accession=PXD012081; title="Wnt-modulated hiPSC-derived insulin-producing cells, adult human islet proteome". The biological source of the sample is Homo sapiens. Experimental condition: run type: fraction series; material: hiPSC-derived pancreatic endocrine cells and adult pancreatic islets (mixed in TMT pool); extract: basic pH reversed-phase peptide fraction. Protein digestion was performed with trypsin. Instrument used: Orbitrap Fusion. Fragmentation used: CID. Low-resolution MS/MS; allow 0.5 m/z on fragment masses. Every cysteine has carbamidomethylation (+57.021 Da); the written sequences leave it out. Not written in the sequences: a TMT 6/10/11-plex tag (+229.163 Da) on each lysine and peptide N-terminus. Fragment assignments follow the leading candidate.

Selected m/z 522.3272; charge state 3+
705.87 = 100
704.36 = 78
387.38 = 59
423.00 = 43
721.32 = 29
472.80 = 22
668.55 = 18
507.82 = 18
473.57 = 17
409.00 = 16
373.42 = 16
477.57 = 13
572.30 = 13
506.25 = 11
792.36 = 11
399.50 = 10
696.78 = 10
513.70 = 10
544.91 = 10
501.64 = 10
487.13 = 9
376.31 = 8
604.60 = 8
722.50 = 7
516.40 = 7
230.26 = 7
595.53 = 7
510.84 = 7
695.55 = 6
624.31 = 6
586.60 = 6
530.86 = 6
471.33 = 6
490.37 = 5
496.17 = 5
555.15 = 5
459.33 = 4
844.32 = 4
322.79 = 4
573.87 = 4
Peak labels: 376.31: y_1 | 624.31: y_3 | 721.32: y_4 | 792.36: y_5 | 322.79: b_2²⁺ | 387.38: b_3²⁺ | 844.32: b_4 | 423.00: b_4²⁺ | 471.33: b_5²⁺ | 544.91: b_6²⁺ | 595.53: b_7²⁺ | 459.33: y_2-H2O | 704.36: y_4-NH3 | 516.40: prec-H2O³⁺ | 722.50: y_4 M+1
Putative peptide: GKEAPFTK 99%
Molecular formula: C64[13C]12H124N13[15N]3O18
Theoretical neutral mass: 1563.9593 Da
Error: +0.3 ppm
Explained intensity: 45%
Backbone bonds with an ion: 6 of 7
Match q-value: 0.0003
Protein: Carbonic anhydrase 3 (CA3, P07451)
Location: 170-177
Organism: Homo sapiens
Order not shown by the fragments: G1-K2